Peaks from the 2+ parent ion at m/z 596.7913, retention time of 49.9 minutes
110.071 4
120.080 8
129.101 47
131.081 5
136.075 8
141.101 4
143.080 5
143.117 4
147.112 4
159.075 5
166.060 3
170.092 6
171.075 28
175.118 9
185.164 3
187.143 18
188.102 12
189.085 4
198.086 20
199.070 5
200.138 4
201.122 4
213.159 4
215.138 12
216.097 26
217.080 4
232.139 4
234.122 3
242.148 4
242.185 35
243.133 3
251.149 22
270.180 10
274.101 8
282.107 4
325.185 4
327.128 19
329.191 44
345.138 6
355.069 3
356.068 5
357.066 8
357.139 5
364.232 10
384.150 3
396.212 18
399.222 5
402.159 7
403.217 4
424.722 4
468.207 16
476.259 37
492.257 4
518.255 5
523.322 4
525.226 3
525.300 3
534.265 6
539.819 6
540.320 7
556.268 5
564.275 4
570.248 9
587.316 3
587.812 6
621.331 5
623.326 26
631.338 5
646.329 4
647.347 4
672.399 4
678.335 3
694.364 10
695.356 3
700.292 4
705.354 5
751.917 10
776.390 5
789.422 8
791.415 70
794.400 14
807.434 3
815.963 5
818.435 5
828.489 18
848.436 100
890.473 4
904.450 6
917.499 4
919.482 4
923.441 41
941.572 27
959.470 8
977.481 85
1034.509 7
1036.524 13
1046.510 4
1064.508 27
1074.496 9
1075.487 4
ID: (cam)-ASEGPAFFPGR (prob. 75%)
Explained peaks: 120.080 [imm. F], 175.118 [y1], 188.102 [a2], 189.085 [SE-CO internal], 198.086 [b2-H2O], 199.070 [SE-H2O internal], 216.097 [b2], 217.080 [SE internal], 232.139 [y2], 274.101 [SEG internal], 327.128 [b3-H2O], 329.191 [y3], 345.138 [b3], 384.150 [b4-H2O], 396.212 [y7++], 402.159 [b4], 424.722 [y8++], 476.259 [y4], 570.248 [b6], 623.326 [y5], 694.364 [y6], 791.415 [y7], 848.436 [y8], 959.470 [y9-H2O], 977.481 [y9], 1064.508 [y10]

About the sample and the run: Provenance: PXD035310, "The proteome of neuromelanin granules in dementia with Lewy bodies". Species of origin: Homo sapiens. Digested with trypsin. MS instrument: Orbitrap Fusion Lumos | fragmentation: HCD.